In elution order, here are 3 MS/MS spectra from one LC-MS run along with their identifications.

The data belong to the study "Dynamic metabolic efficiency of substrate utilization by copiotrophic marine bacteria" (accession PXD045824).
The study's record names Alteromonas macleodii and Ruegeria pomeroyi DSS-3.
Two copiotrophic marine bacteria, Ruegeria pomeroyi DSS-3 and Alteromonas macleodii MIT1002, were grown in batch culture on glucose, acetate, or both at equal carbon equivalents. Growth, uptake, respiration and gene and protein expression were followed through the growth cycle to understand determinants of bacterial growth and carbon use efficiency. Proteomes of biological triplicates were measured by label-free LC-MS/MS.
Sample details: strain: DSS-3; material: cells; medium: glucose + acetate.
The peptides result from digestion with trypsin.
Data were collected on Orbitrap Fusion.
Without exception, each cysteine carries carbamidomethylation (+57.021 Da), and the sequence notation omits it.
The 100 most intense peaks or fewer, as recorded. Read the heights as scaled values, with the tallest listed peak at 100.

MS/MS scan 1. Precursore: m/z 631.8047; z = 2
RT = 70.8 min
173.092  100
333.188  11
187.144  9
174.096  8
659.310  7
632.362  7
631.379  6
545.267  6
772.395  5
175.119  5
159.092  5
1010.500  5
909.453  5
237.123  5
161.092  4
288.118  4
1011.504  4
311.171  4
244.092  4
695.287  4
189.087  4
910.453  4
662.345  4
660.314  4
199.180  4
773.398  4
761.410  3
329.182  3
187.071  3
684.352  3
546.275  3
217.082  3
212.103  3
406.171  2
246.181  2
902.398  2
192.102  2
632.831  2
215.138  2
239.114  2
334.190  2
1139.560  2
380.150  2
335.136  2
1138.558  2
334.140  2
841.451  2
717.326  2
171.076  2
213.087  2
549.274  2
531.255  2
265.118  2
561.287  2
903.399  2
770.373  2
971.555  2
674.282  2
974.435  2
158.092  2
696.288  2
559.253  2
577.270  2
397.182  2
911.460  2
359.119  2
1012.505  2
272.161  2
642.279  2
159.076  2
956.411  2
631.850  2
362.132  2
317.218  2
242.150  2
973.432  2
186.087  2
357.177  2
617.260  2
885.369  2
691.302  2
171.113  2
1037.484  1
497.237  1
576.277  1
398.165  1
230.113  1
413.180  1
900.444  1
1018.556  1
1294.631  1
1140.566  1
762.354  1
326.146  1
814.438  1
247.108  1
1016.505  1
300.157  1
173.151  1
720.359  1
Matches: {"ADGIGYNAGTAVPG": "near certain"}
Source protein: Tellurite resistance protein (SPO2986, Q5LP64)
Peak annotations:
ion	m/z
a2	159.076
y2	173.092
y2 isotope	174.096
b2	187.071
internal-AGT-H2O	212.103
internal-AGT	230.113
b3	244.092
y3	272.161
a4	329.182
internal-GYN	335.136
b4	357.177
internal-GYNA	406.171
b6-H2O	559.253
b7-NH3	674.282
b7	691.302
b10-H2O	902.398
b10-H2O isotope	903.399
b11-H2O	973.432
b11-H2O isotope	974.435
Probable second peptide in the scan: STYTDALQTHINPDTGR (3+, m/z 630.64): y1 175.119, b2 189.087, y3 333.188, y5 545.267, y6 659.310, y7 772.395, y8 909.453, y9 1010.500, y10 1138.558

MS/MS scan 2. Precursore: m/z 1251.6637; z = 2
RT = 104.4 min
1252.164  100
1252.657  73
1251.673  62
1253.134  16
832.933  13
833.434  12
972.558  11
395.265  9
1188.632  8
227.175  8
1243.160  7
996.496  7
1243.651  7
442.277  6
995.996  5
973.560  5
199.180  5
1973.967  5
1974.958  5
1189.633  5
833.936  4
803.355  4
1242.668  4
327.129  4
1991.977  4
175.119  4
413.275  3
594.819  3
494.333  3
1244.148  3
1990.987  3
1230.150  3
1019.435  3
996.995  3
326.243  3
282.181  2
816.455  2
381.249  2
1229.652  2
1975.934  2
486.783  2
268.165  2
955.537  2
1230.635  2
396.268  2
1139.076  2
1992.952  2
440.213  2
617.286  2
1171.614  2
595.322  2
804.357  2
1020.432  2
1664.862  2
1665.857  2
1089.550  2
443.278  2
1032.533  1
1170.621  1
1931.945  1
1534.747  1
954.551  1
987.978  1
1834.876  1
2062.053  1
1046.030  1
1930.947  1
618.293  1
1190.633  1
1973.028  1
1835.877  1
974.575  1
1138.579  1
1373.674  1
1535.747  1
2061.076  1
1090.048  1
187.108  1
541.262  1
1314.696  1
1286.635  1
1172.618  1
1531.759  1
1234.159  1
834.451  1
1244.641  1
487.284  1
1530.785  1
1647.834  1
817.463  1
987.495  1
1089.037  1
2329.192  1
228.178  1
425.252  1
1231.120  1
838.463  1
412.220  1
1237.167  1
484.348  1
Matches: {"LIVSVPNDITFDTDSSTVRPGLR": "near certain"}
Source protein: OmpA domain protein (SPO3576, Q5LMI7)
Peak annotations:
ion	m/z
y1	175.119
internal-VS	187.108
a2	199.180
b2	227.175
b2 isotope	228.178
internal-PGL	268.165
b3	326.243
internal-PND	327.129
b4-H2O	395.265
b4-H2O isotope	396.268
b4	413.275
y4-NH3	425.252
internal-PNDI	440.213
y4	442.277
y4 isotope	443.278
b5-H2O	494.333
internal-PNDIT	541.262
y11^2+	594.819
y11^2+ isotope	595.322
y15^2+	832.933
y15^2+ isotope	833.434
y15^2+ 2nd isotope	833.936
b8	838.463
y9-H2O	954.551
y9-NH3	955.537
y9	972.558
y9 isotope	973.560
y18^2+	995.996
y18^2+ isotope	996.496
y18^2+ 2nd isotope	996.995
y20^2+	1089.037
y21^2+	1138.579
y21^2+ isotope	1139.076
y11-H2O	1170.621
y11-NH3	1171.614
y11-NH3 isotope	1172.618
y11	1188.632
y11 isotope	1189.633
y11 2nd isotope	1190.633
precursor-H2O^2+	1242.668
precursor-NH3^2+	1243.160
precursor-NH3^2+ isotope	1243.651
precursor-NH3^2+ 2nd isotope	1244.148
precursor-NH3^2+ 3rd isotope	1244.641
y12-NH3	1286.635
b12	1314.696
y14-NH3	1534.747
y14-NH3 isotope	1535.747
y15-NH3	1647.834
y15	1664.862
y15 isotope	1665.857
y18-NH3	1973.967
y18-NH3 isotope	1974.958
y18	1990.987
y18 isotope	1991.977

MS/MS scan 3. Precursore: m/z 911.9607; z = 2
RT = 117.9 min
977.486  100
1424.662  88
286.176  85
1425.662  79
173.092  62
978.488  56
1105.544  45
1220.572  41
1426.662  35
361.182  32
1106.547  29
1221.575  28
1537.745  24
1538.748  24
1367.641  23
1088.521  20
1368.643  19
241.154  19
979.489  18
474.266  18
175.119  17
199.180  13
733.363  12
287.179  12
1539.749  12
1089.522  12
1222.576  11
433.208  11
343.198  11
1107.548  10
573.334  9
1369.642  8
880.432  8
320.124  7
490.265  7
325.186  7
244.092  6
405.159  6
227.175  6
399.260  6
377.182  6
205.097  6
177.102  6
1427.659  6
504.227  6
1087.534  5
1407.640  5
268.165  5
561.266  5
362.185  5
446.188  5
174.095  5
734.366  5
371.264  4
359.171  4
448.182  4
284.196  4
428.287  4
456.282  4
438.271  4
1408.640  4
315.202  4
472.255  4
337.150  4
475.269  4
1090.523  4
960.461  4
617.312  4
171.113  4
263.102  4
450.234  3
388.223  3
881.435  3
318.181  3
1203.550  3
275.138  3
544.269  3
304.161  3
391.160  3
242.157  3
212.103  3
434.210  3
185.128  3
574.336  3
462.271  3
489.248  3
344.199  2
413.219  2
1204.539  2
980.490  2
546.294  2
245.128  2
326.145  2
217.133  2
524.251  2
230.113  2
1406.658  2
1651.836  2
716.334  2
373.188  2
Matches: {"TAIIGFDQPFCVIGER": "near certain"}
Source protein: Pterin-binding enzyme domain protein (SPO1863, Q5LSA5)
Peak annotations:
ion	m/z
internal-IG	171.113
b2	173.092
b2 isotope	174.095
y1	175.119
internal-GF-CO	177.102
internal-AI	185.128
internal-II-CO	199.180
internal-GF	205.097
internal-PF-CO	217.133
internal-II	227.175
internal-DQ	244.092
internal-PF	245.128
internal-FD	263.102
b3-H2O	268.165
internal-IIG	284.196
b3	286.176
b3 isotope	287.179
y2	304.161
internal-IGF	318.181
internal-GFD	320.124
y3	361.182
y3 isotope	362.185
a4	371.264
internal-QPF	373.188
internal-FDQ	391.160
b4	399.260
internal-PFC	405.159
a5	428.287
internal-IGFD	433.208
internal-IGFD isotope	434.210
b5-H2O	438.271
internal-GFDQ	448.182
b5	456.282
y4	474.266
y4 isotope	475.269
y8^2+	489.248
internal-PFCV	504.227
y9-H2O^2+	544.269
y5	573.334
y5 isotope	574.336
internal-PFCVI	617.312
y6-NH3	716.334
y6	733.363
y6 isotope	734.366
y7	880.432
y7 isotope	881.435
y8-NH3	960.461
y8	977.486
y8 isotope	978.488
y8 2nd isotope	979.489
y8 3rd isotope	980.490
y9-H2O	1087.534
y9-NH3	1088.521
y9-NH3 isotope	1089.522
y9-NH3 2nd isotope	1090.523
y9	1105.544
y9 isotope	1106.547
y9 2nd isotope	1107.548
y10-NH3	1203.550
y10	1220.572
y10 isotope	1221.575
y10 2nd isotope	1222.576
y11	1367.641
y11 isotope	1368.643
y11 2nd isotope	1369.642
y12-H2O	1406.658
y12-NH3	1407.640
y12-NH3 isotope	1408.640
y12	1424.662
y12 isotope	1425.662
y12 2nd isotope	1426.662
y12 3rd isotope	1427.659
y13	1537.745
y13 isotope	1538.748
y13 2nd isotope	1539.749